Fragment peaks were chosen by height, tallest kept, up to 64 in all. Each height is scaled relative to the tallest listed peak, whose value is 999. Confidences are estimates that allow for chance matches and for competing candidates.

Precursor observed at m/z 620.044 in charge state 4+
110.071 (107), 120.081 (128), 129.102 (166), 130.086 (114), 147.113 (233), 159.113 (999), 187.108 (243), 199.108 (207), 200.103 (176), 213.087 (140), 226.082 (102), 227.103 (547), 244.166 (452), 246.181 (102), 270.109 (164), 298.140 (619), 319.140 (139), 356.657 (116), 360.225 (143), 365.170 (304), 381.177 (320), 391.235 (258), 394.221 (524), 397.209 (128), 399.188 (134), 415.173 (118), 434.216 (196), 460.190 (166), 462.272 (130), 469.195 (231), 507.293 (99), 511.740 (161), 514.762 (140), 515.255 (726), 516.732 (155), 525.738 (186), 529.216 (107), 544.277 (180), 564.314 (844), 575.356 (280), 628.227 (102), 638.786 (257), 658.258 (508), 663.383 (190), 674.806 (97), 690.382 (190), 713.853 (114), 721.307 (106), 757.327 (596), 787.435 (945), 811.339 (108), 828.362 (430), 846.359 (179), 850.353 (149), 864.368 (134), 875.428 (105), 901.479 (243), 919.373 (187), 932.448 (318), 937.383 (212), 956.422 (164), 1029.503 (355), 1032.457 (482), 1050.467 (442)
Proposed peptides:
- SVEMHHESIPEATPGDN(-17.03)VGFNVK - fair
Neutral mass: 2476.147 Da
Peak identities:
110.071,imm(H)
120.081,imm(F)
129.102,y1-H2O
130.086,y1-NH3
147.113,y1
159.113,a2
187.108,b2
199.108,int(TP)
227.103,int(PE)
246.181,y2
270.109,int(PGD)
298.140,b3-H2O
319.140,int(GFN)
360.225,y3
399.188,int(PEAT)
460.190,b8-H2O 2+
469.195,b8 2+
507.293,y4
515.255,y10 2+
516.732,b9-H2O 2+
525.738,b9 2+
564.314,y5
638.786,b11 2+
663.383,y6
721.307,b6
850.353,b7
875.428,y8
919.373,b8-H2O
932.448,y9
937.383,b8
1029.503,y10
1032.457,b9-H2O
1050.467,b9

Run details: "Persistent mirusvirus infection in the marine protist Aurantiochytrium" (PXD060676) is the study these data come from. Recorded for this sample: organism: Aurantiochytrium limacinum; strain: ATCC MYA-1381. Proteolysis: trypsin. Precursors were fragmented using HCD; instrument: Orbitrap Fusion Lumos.